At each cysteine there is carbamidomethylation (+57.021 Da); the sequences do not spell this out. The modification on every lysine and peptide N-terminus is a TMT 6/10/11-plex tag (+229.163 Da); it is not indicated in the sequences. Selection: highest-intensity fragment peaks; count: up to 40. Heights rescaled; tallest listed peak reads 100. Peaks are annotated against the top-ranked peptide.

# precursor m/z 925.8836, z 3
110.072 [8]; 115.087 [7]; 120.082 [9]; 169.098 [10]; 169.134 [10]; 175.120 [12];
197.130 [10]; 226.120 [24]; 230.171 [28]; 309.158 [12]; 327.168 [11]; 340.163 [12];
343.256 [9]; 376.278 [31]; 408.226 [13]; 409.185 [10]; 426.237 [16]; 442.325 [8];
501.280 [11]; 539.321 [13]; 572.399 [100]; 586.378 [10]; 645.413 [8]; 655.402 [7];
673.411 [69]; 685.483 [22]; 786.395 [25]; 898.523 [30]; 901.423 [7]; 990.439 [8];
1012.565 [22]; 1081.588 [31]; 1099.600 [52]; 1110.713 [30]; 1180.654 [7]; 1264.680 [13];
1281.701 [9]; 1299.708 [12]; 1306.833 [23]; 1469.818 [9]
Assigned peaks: y1 +K at 376.278; y3 +PV at 572.399; y4 +I at 685.483; y9 at 1110.713; y11 +PV at 1306.833; b1 +I at 343.256; b2 +V at 442.325; b4 +SG at 586.378; b5 +S at 673.411; b7 +PQ at 898.523; b8 +N at 1012.565; b9 +S at 1099.600; b11 +VT at 1299.708; b13 +AV at 1469.818; y11-17^2 at 645.413; b5-18 at 655.402; b9-18 at 1081.588; b10-18 at 1180.654; b11-18 at 1281.701; int. PA at 169.098; int. VP-28 at 169.134; int. VP at 197.130; int. PQ at 226.120; int. PAGT at 327.168; int. PQN at 340.163; int. PAGTV at 426.237; int. PAGTVI at 539.321; intact tag at 230.171
Putative peptide: IVSGSPQNSVTAVPVPAGTVIPVK (0.99)
Modified residues: only the fixed ones
Error: -0.8 ppm
Matched intensity: 82%
Bonds covered: 13 of 23
Order not shown by the fragments: S3-G4, P6-Q7, V10-T11, A12-V13, P14-V15, P16-V20, P22-V23

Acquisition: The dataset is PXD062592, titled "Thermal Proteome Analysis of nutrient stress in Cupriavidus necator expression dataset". organism=Cupriavidus necator H16. Recorded for this sample: strain: H16; material: cells. Digestion protease: trypsin. The mass spectrometer was Q Exactive. The software merged each recognised isotope cluster into one peak at charge 1.